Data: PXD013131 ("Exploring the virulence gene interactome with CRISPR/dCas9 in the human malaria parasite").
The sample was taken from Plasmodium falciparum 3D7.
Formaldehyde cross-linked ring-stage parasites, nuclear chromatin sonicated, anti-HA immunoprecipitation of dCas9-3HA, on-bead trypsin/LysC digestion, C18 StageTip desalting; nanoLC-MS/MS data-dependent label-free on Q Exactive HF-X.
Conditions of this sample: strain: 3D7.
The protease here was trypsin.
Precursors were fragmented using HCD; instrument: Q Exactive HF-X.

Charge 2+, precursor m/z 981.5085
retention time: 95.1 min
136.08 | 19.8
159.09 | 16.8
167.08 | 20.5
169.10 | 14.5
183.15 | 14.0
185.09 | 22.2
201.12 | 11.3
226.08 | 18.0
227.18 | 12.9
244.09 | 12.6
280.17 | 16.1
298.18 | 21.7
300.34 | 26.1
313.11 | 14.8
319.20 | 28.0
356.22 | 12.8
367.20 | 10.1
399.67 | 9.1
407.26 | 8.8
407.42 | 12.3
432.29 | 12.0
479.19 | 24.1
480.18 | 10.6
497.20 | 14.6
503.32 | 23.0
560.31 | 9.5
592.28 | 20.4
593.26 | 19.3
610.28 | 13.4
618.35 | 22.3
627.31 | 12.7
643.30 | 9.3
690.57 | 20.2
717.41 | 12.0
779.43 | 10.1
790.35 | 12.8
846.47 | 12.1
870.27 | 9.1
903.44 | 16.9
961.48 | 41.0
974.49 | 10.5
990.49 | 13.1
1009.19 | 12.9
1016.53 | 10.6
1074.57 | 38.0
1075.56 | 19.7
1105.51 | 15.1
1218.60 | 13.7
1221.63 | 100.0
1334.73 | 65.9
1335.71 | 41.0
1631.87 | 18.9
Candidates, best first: {"ENSPSIIFIDEVDAIATK": 0.99}
Modifications: none | Calculated mass: 1960.9993 Da | Backbone bonds with an ion: 12 of 17 | From protein: 26S protease regulatory subunit 6B, putative (PF3D7_0413600, Q8I1V1) | Position in protein: 229-246 | Protein's organism: Plasmodium falciparum | Residues the ladder does not order: E1-N2, P4-I6, A16-K18
Labelled peaks:
1221.63: y(11)
1334.73: y(12)
961.48: y(9)
1074.57: y(10)
319.20: y(3)
503.32: y(5)
618.35: y(6)
185.09: internal SP
298.18: internal PSI
167.08: internal SP-H2O
1631.87: y(15)
226.08: b(2)-H2O
280.17: internal PSI-H2O
313.11: b(3)-H2O
497.20: b(5)-H2O
610.28: b(6)-H2O
227.18: internal II
244.09: b(2)
846.47: y(8)
717.41: y(7)
432.29: y(4)
201.12: internal SI